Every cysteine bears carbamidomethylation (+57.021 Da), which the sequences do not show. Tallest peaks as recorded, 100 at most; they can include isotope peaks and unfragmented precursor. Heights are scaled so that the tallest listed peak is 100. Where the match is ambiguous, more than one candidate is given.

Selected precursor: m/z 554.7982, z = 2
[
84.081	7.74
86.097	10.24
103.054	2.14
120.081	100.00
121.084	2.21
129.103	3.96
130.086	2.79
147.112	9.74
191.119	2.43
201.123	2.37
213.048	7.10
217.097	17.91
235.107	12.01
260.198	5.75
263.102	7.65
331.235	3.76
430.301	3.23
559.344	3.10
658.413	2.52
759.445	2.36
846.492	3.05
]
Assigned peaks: 147.11 is y1, 260.20 is y2, 331.24 is y3, 430.30 is y4, 559.34 is y5, 658.41 is y6, 846.49 is y8, 263.10 is b2, 129.10 is y1-H2O, 130.09 is y1-NH3, 235.11 is a2, 201.12 is internal TV, 84.08 is immonium K-NH3, 86.10 is immonium L/I, 120.08 is immonium F, 121.08 is immonium F iso1
Matches: {"FDSTVEVALK": "99%"}
Modified residues: none; Chemical formula: C50H81N11O17; Precursor mass error: +0.6 ppm; Matched intensity: 85%; Bond coverage: 7 of 9; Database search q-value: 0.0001; Measured neutral mass: 1107.582 Da; Residues whose order the peaks leave open: F1-D2, S3-T4

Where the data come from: Taxonomy: Microbacterium sp. LEw-1055. Sample conditions: strain: Viu22. The protease here was trypsin. These spectra were measured on Q Exactive HF.